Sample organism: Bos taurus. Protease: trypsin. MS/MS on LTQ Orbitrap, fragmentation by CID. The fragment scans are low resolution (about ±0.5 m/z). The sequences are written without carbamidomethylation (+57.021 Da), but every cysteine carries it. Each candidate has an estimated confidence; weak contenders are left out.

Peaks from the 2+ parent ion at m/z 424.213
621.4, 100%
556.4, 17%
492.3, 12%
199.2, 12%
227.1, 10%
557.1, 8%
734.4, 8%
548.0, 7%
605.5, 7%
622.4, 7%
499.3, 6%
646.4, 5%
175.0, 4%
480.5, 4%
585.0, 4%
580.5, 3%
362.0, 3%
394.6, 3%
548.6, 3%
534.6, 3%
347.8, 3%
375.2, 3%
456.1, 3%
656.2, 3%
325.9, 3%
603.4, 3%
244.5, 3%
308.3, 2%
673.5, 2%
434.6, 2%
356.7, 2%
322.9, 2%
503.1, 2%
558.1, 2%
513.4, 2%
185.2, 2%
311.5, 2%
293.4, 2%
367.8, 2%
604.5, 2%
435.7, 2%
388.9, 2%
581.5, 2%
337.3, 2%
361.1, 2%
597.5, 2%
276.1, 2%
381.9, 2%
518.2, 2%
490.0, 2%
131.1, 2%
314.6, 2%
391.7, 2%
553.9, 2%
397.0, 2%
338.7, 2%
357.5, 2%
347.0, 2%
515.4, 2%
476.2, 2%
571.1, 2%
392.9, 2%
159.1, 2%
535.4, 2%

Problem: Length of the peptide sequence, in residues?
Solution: Residues: 7.

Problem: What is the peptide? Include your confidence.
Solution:
  IIEDSDR (high)

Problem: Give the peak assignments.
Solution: a2 = 199.2 | b2 = 227.1 | y4 = 492.3 | y5-H2O = 603.4 | y5 = 621.4 | y5+i = 622.4 | y6 = 734.4